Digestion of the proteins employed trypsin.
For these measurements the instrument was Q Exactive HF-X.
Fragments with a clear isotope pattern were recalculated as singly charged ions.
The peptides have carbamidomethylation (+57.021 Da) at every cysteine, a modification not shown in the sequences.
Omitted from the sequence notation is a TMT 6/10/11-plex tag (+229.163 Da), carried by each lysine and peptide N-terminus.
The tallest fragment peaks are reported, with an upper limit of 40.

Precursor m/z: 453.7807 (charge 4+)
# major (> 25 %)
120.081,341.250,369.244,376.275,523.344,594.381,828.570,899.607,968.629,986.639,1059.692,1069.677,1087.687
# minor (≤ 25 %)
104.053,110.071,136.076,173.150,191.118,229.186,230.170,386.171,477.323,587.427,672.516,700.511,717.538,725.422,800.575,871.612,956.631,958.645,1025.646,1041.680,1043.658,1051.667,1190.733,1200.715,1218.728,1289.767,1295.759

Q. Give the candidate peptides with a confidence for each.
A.
#1 KIQASTMAFK, 99%

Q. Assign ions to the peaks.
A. 104.053: imm M | 120.081: imm F | 230.170: whole tag | 376.275: y1 | 523.344: y2 | 587.427: b1 | 594.381: y3 | 672.516: a2 | 700.511: b2 | 725.422: y4 | 800.575: a3 | 828.570: b3 | 871.612: a4 | 899.607: b4 | 958.645: a5 | 968.629: b5-H2O | 986.639: b5 | 1059.692: a6 | 1069.677: b6-H2O | 1087.687: b6 | 1190.733: a7 | 1200.715: b7-H2O | 1218.728: b7 | 1289.767: b8